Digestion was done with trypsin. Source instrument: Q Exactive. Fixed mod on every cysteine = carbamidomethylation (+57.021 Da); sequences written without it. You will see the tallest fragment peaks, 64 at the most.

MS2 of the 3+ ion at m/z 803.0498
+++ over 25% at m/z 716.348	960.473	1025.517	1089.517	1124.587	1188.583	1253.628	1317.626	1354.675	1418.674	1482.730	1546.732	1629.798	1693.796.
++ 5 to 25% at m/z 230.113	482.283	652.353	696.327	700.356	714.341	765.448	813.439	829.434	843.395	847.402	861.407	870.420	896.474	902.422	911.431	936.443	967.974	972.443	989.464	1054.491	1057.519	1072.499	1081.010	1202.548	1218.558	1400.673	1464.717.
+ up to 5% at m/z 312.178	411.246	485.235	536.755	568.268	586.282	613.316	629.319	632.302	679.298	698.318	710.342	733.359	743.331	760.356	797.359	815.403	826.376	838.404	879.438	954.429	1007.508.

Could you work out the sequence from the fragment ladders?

Neutral mass 2406.128 Da (precursor m/z 803.0498, 3+).

y ladder as read from the C-terminus, with water plus a proton (19.018) as the base:
y2 312.178: +293.160 = a gap consistent with H + R
y3 411.246: +99.068 = V
y4 482.283: +71.037 = A
y5 629.319: +147.036 = M(+15.99)
y6 716.348: +87.029 = S
y7 829.434: +113.086 = L/I
y8 960.473: +131.039 = M
y9 1089.517: +129.044 = E
y10 1188.583: +99.066 = V
y11 1317.626: +129.043 = E
y12 1418.674: +101.048 = T
y13 1546.732: +128.058 = Q
y14 1693.796: +147.064 = F
From the last y ion up to MH+: 713.34 = an unread stretch

b ions, from the N-terminus, starting at a proton (1.007):
b2 230.113: +229.106 = a gap consistent with Q + T
b 586.282: +356.169 = an unread stretch
b 714.341: +128.059 = Q
b 861.407: +147.066 = F
b 989.464: +128.057 = Q

So far the sequence reads <229.106><356.169>QFQTEVEMLSM(ox)AV<293.160>, with masses in place of the unread parts. Read L as L or I.

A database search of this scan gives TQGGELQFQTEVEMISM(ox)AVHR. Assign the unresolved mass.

Gap 229.106 -> TQ (229.106)
Gap 356.169 -> GGEL (356.170)
Gap 293.160 -> HR (293.160)
Its calculated mass is 2406.131 Da, and the precursor gives 2406.128.

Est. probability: 0.95
Peak labels: y9 = 1089.517 | y12 = 1418.674 | y12-CH4SO = 1354.675 | y10 = 1188.583 | y14 = 1693.796 | y9-CH4SO = 1025.517 | y11 = 1317.626 | y13 = 1546.732 | y8 = 960.473 | y14-CH4SO = 1629.798 | y6 = 716.348 | y10-CH4SO = 1124.587 | y13-CH4SO = 1482.730 | y11-CH4SO = 1253.628 | y8-CH4SO = 896.474 | y7 = 829.434 | y6-CH4SO = 652.353 | y14 2+ = 847.402 | b10-H2O = 1072.499 | y15-H2O 2+ = 902.422 | y16 2+ = 967.974 | b8 = 861.407 | b9-NH3 = 972.443 | y15 2+ = 911.431 | y19-NH3 2+ = 1081.010 | b8-H2O = 843.395 | b7 = 714.341 | b9 = 989.464 | y12-H2O = 1400.673 | y4 = 482.283 | b7-H2O = 696.327 | b2 = 230.113 | b6 = 586.282 | b6-H2O = 568.268 | y2 = 312.178 | y5 = 629.319 | y15-CH4SO 2+ = 879.438 | y14-H2O 2+ = 838.404 | y14-CH4SO 2+ = 815.403 | y3 = 411.246